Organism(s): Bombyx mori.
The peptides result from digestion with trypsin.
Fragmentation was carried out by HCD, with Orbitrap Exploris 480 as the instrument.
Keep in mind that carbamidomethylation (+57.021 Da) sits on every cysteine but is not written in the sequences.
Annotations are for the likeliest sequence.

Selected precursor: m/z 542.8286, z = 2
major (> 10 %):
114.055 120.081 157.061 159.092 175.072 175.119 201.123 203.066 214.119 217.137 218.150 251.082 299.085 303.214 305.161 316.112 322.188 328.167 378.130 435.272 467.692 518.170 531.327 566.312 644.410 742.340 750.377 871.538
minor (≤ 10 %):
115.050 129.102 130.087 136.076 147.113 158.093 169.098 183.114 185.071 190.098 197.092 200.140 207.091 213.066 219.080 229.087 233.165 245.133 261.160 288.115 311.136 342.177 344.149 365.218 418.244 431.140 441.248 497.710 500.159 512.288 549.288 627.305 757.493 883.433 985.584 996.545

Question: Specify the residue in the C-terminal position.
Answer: R, arginine.

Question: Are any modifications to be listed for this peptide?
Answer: No modifications to list.

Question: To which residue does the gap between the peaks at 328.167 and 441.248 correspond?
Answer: The gap comes to 113.081. The residue that fits is leucine or isoleucine (L/I), residue mass 113.084.

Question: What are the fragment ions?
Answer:
m/z 175.119: y(1) +R
m/z 303.214: y(2) +K
m/z 418.244: y(3) +D
m/z 531.327: y(4) +I
m/z 644.410: y(5) +I
m/z 757.493: y(6) +L
m/z 871.538: y(7) +N
m/z 985.584: y(8) +N
m/z 214.119: b(2) +VN
m/z 328.167: b(3) +N
m/z 441.248: b(4) +L
m/z 158.093: y(1)-NH3
m/z 197.092: b(2)-NH3
m/z 311.136: b(3)-NH3
m/z 342.177: int NNL

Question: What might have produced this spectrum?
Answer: VNNLIIDKR
Match confidence: 0.99
Competing matches: nothing close

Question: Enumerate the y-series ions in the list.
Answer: y1, y2, y3, y4, y5, y6, y7 and y8.

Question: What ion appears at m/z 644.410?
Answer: You are looking at y(5) at m/z 644.410, which corresponds to the last 5 residues (IIDKR), charge 1+.

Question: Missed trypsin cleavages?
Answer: Uncut after K8; total 1.

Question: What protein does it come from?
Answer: Low molecular mass lipoprotein PBMHPC-23 (P09338), residues 69 to 77 (shared; other genes: 4).